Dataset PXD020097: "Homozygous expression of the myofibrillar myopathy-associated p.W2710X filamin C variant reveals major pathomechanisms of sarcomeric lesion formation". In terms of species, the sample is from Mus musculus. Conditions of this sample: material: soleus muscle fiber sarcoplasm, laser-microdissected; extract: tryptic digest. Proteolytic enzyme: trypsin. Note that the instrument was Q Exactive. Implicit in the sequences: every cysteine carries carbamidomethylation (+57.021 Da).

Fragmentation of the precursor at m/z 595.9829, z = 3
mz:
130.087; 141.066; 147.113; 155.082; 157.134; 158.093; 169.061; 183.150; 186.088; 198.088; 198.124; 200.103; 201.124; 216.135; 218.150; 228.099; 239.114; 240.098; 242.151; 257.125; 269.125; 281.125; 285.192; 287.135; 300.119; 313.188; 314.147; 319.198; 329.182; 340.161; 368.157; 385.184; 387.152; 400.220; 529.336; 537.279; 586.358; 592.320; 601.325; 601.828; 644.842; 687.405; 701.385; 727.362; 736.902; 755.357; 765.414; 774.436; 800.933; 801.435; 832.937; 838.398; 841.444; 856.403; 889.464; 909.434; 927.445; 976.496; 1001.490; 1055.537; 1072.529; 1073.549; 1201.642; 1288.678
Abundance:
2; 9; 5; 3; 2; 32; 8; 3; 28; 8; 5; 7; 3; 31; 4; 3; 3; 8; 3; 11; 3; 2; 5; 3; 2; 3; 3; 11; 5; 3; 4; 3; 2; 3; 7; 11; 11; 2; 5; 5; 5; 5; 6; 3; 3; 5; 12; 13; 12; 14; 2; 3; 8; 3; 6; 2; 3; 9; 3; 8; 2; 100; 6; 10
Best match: NAAGAISKPSDSTGPITAK, probability 99%
Mods: none
Monoisotopic mass: 1784.9268 Da
Mass error: +0.0 ppm
Share of listed intensity explained: 86%
Cleavages seen: 16 of 18
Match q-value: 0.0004
Species: Mus musculus
Measured neutral mass: 1784.927 Da
Order taken from the database: N1-A2, P15-I16
Assigned peaks: 1073.549: y11; 158.093: a2; 216.135: SK internal; 186.088: b2; 801.435: y17²⁺ M+1; 774.436: y8; 765.414: y16²⁺; 800.933: y17²⁺; 319.198: y3; 257.125: b3; 537.279: y11²⁺; 586.358: y6; 1288.678: y13; 976.496: y10; 1055.537: y11-H2O; 240.098: b3-NH3; 169.061: b2-NH3; 200.103: AAG internal; 529.336: y5; 889.464: y9; 1201.642: y12; 701.385: y14²⁺; 601.325: y12²⁺; 601.828: y12²⁺ M+1; 329.182: GAIS internal; 687.405: y7; 198.124: SK-H2O internal; 147.113: y1; 644.842: y13²⁺; 218.150: y2; 368.157: b5-NH3; 400.220: SKPS internal; 736.902: y15²⁺; 313.188: SKP internal; 239.114: b3-H2O; 242.151: GAI internal; 201.124: y2-NH3; 385.184: b5; 155.082: GP internal; 314.147: b4; 300.119: PSD internal; 130.087: y1-NH3; 387.152: PSDS internal; 592.320: y12-H2O²⁺